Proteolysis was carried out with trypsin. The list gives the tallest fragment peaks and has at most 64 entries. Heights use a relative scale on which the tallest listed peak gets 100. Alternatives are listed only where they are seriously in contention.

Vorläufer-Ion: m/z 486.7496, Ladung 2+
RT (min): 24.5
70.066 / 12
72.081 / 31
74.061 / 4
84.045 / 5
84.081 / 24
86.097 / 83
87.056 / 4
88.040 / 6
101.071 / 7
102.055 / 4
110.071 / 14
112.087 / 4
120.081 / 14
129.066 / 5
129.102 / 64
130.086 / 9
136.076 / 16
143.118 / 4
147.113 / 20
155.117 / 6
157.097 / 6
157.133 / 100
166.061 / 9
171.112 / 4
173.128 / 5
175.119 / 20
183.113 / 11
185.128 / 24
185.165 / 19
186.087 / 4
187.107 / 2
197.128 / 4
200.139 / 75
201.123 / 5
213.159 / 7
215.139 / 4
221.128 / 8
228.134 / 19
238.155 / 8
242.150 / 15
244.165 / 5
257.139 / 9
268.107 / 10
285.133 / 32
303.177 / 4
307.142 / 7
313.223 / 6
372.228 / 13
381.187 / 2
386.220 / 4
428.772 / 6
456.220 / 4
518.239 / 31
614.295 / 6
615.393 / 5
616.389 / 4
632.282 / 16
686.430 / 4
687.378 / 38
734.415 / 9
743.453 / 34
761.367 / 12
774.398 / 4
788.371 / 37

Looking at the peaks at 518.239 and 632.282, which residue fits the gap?
Observed 114.043, residue mass 114.043, matched to asparagine (N).

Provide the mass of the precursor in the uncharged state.
Subtract 1.00728 from the m/z and multiply the result by 2: 971.485 Da.

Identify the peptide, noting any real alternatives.
1. AIGVNPNC(cam)K, near certain

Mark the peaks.
157.133: a2, 86.097: immonium L/I, 129.102: y1-H2O, 788.371: y7, 72.081: immonium V, 518.239: y4, 185.128: b2, 84.081: immonium K-NH3, 147.113: y1, 632.282: y5, 242.150: b3, 70.066: immonium P, 130.086: y1-NH3, 307.142: y2, 87.056: immonium N

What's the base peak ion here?
You are looking at a2 at m/z 157.133, which corresponds to the first 2 residues (AI), charge 1+, minus CO.

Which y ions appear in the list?
y1, y2, y4, y5 and y7.

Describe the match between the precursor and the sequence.
theoretical_mz=486.7502; error=-1.2 ppm.